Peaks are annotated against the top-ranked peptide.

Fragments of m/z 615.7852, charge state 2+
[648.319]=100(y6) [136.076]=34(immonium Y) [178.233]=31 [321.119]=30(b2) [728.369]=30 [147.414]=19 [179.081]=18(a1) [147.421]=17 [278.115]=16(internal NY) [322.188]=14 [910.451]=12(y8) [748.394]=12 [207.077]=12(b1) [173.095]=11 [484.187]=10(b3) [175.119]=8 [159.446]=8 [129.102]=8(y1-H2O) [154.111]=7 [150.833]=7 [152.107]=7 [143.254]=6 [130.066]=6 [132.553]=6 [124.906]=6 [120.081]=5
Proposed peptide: [+43.0058]-YNYVPSTTDK
How sure: 40%
Neutral mass: 1229.556 Da

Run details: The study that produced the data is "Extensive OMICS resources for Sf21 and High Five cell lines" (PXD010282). Species listed for the study: Spodoptera frugiperda and Trichoplusia ni. The sample: strain: High Five; material: cells; extract: tryptic peptides, high pH reversed-phase prefractionated; method: MaxQuant Andromeda peak list, HCD FTMS. enzyme=trypsin. Fragment m/z values are singly charged equivalents where a charge could be assigned, and as recorded otherwise.